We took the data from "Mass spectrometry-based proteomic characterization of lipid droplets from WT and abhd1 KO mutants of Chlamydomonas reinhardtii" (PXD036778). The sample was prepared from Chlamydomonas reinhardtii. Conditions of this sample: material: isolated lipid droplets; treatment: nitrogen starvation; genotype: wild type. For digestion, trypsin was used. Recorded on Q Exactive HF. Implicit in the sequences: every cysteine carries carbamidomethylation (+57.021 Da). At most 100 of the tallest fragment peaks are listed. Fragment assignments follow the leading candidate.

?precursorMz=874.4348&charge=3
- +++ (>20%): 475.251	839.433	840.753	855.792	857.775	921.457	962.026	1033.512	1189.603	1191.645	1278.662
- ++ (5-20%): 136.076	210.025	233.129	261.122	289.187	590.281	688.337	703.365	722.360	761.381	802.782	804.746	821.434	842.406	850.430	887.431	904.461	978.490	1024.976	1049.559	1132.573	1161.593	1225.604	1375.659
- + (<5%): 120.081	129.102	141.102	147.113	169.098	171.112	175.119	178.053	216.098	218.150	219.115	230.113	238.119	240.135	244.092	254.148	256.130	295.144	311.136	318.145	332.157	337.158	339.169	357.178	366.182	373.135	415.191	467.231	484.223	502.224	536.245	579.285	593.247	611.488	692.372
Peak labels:
mz,ion
147.113,y1
218.150,y2
289.187,y3
475.251,y5
590.281,y6
703.365,y7
850.430,y8
921.457,y9
1049.559,y10
1278.662,y12
904.461,y18++
261.122,b2
332.157,b3
129.102,y1-H2O
502.224,b5-H2O
842.406,b16-NH3++
233.129,a2
238.119,internal PAS-H2O
256.130,internal PAS
357.178,internal PAST
366.182,internal FFA
467.231,internal TFFA
120.081,imm(F)
136.076,imm(Y)
Putative peptide: YPASTFFAVSNSATQKAFIDGEAAK
Posterior probability: 99%
Calculated mass: 2620.2809 Da; Intensity explained: 27%; Backbone bonds with an ion: 13 of 24; Protein match: Uncharacterized protein (CHLRE_09g398700v5, A0A2K3DCZ6); Observed mass: 2620.283 Da
Probably mixed in: GGEEWGVGHFLFEQR (2+), giving y1 175.119, b3 244.092, b4 373.135, y4 579.285, y5 692.372, y10 1189.603